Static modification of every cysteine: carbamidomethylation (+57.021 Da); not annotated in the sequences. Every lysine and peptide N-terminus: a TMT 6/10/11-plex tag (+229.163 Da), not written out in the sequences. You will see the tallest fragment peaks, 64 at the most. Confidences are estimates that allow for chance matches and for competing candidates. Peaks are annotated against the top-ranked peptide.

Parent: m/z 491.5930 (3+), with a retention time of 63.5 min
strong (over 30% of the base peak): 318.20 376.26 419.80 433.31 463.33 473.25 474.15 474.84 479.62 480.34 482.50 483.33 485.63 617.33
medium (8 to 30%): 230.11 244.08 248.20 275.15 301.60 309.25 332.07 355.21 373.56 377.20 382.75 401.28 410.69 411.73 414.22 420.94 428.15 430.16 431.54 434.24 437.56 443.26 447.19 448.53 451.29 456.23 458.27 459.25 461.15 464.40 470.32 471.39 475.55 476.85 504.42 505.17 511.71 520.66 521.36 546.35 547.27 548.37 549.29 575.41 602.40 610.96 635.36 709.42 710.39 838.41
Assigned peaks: 318.20 y4^2+ | 355.21 b4^2+ | 376.26 y1 | 377.20 y1 M+1 | 382.75 y5^2+ | 419.80 b5^2+ | 433.31 y2 | 434.24 y2 M+1 | 463.33 b6^2+ | 485.63 prec-H2O^3+ | 520.66 b7^2+ | 546.35 b3 | 548.37 y3 | 549.29 b8^2+ | 635.36 y4 | 709.42 b4 | 710.39 b4 M+1 | 838.41 b5
Putative peptide: SQTYESDGK, firm, 99%
Modifications: only the fixed ones
Backbone bonds with an ion: 6 of 8
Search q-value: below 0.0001
Protein: Disintegrin and metalloproteinase domain-containing protein 9 (ADAM9, Q13443)
Residues: 733-741

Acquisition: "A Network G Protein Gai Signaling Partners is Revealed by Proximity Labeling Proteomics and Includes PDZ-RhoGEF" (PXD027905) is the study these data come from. The specimen is from Homo sapiens. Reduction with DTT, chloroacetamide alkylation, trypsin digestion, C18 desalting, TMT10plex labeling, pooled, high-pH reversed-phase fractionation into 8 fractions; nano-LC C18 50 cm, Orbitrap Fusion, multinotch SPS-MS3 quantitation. Digestion was done with trypsin. Acquired on Orbitrap Fusion with CID. Fragments were measured at unit resolution, so match them within 0.5 m/z.